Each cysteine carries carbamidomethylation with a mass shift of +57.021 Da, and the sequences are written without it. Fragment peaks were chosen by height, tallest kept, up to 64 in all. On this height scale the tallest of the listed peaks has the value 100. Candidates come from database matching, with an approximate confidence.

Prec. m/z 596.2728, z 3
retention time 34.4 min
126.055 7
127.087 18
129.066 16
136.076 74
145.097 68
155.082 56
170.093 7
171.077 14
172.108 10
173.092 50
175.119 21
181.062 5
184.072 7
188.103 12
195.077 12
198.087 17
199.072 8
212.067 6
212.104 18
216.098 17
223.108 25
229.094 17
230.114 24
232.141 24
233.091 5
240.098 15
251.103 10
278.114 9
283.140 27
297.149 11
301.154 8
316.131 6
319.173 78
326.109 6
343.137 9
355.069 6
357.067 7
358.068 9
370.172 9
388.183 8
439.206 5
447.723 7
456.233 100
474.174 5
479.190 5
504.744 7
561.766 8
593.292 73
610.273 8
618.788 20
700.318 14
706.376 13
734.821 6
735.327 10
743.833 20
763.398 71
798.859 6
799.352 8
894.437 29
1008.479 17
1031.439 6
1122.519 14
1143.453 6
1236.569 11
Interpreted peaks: 456.23 -> y4, 319.17 -> y3, 136.08 -> immonium Y, 593.29 -> y5, 763.40 -> y7, 145.10 -> a2, 155.08 -> b2-H2O, 173.09 -> b2, 894.44 -> y8, 283.14 -> b3-H2O, 223.11 -> SY-CO internal, 230.11 -> TQ internal, 232.14 -> y2, 175.12 -> y1, 743.83 -> y13 2+, 618.79 -> y11 2+, 212.10 -> TQ-H2O internal, 216.10 -> QS internal, 229.09 -> NN internal, 198.09 -> QS-H2O internal, 1008.48 -> y9, 700.32 -> y12 2+, 1122.52 -> y10, 706.38 -> y6, 188.10 -> QS-CO internal, 1236.57 -> y11, 297.15 -> y5 2+, 735.33 -> y13-NH3 2+, 251.10 -> SY internal, 343.14 -> NNN internal, 278.11 -> YN internal, 370.17 -> b4-H2O, 301.15 -> b3, 388.18 -> b4, 799.35 -> y14-NH3 2+, 561.77 -> y10 2+, 610.27 -> y11-NH3 2+, 504.74 -> y9 2+, 447.72 -> y8 2+, 798.86 -> y14-H2O 2+, 734.82 -> b13 2+, 233.09 -> SY-H2O internal, 474.17 -> NNNM internal, 439.21 -> y4-NH3, 479.19 -> SYNN internal
Possible sequences:
1. ATQSYNNNMGLHHSGR - 99%
Formula: C72H111N27O25S | Monoisotopic mass: 1785.7965 Da | Precursor error: +0.0 ppm | Bond coverage: 14 of 15 | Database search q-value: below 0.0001 | Precursor neutral mass: 1785.797 Da | Order not shown by the fragments: A1-T2

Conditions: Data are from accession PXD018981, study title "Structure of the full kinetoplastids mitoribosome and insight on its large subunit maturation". Species listed for the study: Leishmania tarentolae and Trypanosoma cruzi cruzi. Digestion enzyme: trypsin. Setup: Q Exactive, HCD.